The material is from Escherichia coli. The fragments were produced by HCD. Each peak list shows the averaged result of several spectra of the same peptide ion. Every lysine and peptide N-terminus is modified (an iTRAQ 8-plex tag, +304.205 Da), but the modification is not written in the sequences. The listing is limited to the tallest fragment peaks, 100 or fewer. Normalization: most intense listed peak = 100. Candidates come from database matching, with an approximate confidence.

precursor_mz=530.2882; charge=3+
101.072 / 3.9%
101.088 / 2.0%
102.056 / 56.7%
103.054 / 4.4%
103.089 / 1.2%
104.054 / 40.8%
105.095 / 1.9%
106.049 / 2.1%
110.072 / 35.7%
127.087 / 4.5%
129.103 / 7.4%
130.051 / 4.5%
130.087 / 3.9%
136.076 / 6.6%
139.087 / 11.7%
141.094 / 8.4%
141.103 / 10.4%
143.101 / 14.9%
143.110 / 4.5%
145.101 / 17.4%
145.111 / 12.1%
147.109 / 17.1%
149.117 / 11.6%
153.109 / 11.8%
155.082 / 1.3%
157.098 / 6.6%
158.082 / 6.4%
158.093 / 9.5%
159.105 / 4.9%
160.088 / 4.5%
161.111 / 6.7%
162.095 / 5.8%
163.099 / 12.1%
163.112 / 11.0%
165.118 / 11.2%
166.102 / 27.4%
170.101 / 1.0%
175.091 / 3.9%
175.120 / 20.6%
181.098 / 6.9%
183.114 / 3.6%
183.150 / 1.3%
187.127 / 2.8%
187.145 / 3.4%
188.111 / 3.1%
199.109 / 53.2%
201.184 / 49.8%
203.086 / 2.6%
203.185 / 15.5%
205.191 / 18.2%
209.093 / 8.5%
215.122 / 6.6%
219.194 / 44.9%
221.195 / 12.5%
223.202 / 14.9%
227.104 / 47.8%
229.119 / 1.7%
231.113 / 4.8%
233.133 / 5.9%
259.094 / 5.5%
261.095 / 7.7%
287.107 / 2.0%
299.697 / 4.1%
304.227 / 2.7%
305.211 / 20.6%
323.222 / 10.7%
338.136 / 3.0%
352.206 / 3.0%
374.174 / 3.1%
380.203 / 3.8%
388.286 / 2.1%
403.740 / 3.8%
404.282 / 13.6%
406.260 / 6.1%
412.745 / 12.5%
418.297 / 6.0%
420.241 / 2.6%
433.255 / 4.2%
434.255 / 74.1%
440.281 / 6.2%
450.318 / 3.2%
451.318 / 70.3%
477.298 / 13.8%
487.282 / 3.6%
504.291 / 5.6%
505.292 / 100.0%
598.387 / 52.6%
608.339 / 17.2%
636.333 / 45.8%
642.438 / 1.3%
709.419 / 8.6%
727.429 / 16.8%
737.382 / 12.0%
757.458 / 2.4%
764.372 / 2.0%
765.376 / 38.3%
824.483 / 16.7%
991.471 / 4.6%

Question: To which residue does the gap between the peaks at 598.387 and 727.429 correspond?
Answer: They sit 129.042 apart, and that matches glutamate (E) (residue mass 129.043).

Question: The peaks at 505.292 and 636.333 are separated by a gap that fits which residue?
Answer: The distance between the peaks is 131.041, which fits the residue mass of methionine (M), 131.040.

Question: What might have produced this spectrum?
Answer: EAMEPEFK
ID confidence: 99%
Other contenders: nothing close

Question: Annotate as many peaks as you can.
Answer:
m/z 102.06: immonium E
m/z 104.05: immonium M
m/z 299.70: y2++
m/z 305.21: intact tag
m/z 374.17: int PEF
m/z 403.74: y4-H2O++
m/z 406.26: a1
m/z 412.75: y4++
m/z 434.26: b1
m/z 451.32: y1
m/z 477.30: a2
m/z 487.28: b2-H2O
m/z 505.29: b2
m/z 598.39: y2
m/z 608.34: a3
m/z 636.33: b3
m/z 709.42: y3-H2O
m/z 727.43: y3
m/z 737.38: a4
m/z 765.38: b4
m/z 824.48: y4
m/z 991.47: b6